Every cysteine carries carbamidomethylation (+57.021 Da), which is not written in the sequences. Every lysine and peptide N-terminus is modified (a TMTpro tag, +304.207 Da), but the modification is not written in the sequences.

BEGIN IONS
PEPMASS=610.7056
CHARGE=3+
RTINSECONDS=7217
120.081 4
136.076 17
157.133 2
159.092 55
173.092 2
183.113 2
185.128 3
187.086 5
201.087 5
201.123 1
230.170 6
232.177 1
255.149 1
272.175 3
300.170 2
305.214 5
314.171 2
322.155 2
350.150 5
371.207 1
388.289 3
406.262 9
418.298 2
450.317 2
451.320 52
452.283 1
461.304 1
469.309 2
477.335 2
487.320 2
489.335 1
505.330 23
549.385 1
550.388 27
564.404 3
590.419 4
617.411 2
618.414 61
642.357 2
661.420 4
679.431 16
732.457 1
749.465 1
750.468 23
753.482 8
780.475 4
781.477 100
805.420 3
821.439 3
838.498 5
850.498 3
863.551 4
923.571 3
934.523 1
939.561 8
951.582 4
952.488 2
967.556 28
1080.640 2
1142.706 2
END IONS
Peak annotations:
451.320 y1 +K
550.388 y2 +V
679.431 y3 +E
750.468 y4 +A
863.551 y5 +L
406.262 b1 +T
505.330 b2 +V
618.414 b3 +I
781.477 b4 +Y
967.556 b5 +W
1080.640 b6 +L
661.420 y3-H2O
732.457 y4-H2O
487.320 b2-H2O
477.335 a2
590.419 a3
753.482 a4
939.561 a5
157.133 internal-LA-CO
173.092 internal-AE-CO
185.128 internal-LA
201.087 internal-AE
272.175 internal-WL-CO
300.170 internal-WL
314.171 internal-LAE
322.155 internal-YW-CO
350.150 internal-YW
371.207 internal-WLA
136.076 imm Y
159.092 imm W
305.214 tag ion
Top hit: TVIYWLAEVK (99%)
Formula: C76[13C]14H142N14[15N]4O21
Precursor error: +0.1 ppm
Explained intensity: 87%
Bond coverage: 9 of 9
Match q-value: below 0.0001
Species: Mus musculus
Order not fixed by the main ion series: none

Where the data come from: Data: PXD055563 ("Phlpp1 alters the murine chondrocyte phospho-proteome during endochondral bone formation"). Sample source (organism): Mus musculus. Digested with trypsin. Run on Orbitrap Fusion Lumos.